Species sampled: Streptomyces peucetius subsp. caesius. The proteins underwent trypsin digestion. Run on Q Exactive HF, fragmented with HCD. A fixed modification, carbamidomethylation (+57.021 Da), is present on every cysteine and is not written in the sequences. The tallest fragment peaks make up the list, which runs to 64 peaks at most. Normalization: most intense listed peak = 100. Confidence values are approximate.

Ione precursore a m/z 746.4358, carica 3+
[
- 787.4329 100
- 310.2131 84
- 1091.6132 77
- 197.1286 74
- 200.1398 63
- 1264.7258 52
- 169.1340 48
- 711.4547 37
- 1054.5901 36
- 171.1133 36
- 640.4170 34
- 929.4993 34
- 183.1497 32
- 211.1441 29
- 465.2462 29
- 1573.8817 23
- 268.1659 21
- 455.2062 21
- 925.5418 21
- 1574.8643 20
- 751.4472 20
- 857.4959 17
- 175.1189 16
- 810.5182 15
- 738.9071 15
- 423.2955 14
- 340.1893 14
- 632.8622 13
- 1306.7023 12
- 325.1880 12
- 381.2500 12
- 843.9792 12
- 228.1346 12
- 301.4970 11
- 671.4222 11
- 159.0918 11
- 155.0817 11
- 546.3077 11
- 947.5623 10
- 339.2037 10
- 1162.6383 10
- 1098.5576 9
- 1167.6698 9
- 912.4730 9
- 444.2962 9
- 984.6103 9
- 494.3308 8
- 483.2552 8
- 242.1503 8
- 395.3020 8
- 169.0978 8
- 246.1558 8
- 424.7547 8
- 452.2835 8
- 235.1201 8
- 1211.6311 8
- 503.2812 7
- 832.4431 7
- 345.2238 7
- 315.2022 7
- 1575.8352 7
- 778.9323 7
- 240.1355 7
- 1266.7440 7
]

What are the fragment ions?
ion	m/z
y1	175.1189
y2	246.1558
y3	345.2238
y4	444.2962
y6	671.4222
y7	857.4959
y9	1091.6132
y9^2	546.3077
y10	1162.6383
y12	1306.7023
y14^2	738.9071
y15	1573.8817
y15^2	787.4329
y16^2	843.9792
b2	171.1133
b3	242.1503
b4	339.2037
y15-17^2	778.9323
int. GLG	228.1346
int. AAP	240.1355
int. APV	268.1659
int. PVL	310.2131
int. PGLG	325.1880
int. APVL	381.2500
int. PVLL	423.2955
int. PGLGSA	483.2552
Imm-W	159.0918

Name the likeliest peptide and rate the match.
1. VAAPVLLPGLGSAPHWQVVVAR 0.99

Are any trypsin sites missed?
There are none.

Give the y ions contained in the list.
y1, y2, y3, y4, y6, y7, y9, y10, y12, y14, y15 and y16.

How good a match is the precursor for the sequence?
Calculated m/z 746.4354 implies an error of +0.5 ppm.

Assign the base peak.
m/z 787.4329 corresponds to y15^2, i.e. the last 15 residues (PGLGSAPHWQVVVAR), charge 2+.